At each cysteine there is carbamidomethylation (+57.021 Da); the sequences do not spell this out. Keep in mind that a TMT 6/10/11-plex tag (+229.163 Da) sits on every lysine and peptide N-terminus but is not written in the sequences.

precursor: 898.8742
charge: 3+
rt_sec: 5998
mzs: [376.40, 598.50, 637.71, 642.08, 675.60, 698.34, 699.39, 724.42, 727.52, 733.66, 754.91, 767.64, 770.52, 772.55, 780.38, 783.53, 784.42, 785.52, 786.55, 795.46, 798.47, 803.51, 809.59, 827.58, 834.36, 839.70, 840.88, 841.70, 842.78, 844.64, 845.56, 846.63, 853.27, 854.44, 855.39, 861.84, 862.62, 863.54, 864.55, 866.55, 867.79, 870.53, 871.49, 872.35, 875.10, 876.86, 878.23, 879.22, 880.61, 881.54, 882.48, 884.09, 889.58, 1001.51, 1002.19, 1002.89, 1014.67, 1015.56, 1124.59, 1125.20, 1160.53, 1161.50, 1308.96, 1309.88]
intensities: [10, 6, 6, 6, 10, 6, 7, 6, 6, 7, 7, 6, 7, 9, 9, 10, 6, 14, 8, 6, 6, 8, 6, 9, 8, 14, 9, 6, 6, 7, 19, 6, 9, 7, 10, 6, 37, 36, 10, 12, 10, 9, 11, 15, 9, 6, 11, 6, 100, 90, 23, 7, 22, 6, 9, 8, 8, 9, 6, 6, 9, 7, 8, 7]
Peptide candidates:
#1 AVLQQILEALPSEALTLEVAK (confidence 90%)
Molecular formula: C117[13C]8H214N26[15N]2O36
Error: +0.9 ppm
Share of listed intensity explained: 12%
Backbone bonds with an ion: 5 of 20
Source protein: Glutamate--tRNA ligase (gltX, Q8L1E5)
Residues: 401-421
Organism: Synechococcus elongatus
Precursor neutral mass: 2693.601 Da
Order not shown by the fragments: A1-L10, P11-A14, T16-L17, E18-A20
Fragment annotation: 376.40 y1, 675.60 y4, 770.52 y5-H2O, 871.49 y6-H2O, 889.58 y6, 1002.89 y7, 1160.53 b20²⁺, 1308.96 b10, 1309.88 b10 isotope

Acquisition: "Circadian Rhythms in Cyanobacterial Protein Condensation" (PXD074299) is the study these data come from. The biological material was derived from Synechococcus elongatus PCC 7942 = FACHB-805. Recorded for this sample: strain: PCC 7942; time: dawn; extract: soluble supernatant fraction. Protein cleavage by trypsin. Instrument: Orbitrap Fusion Lumos (fragmentation by CID). Fragments were measured at unit resolution, so match them within 0.5 m/z.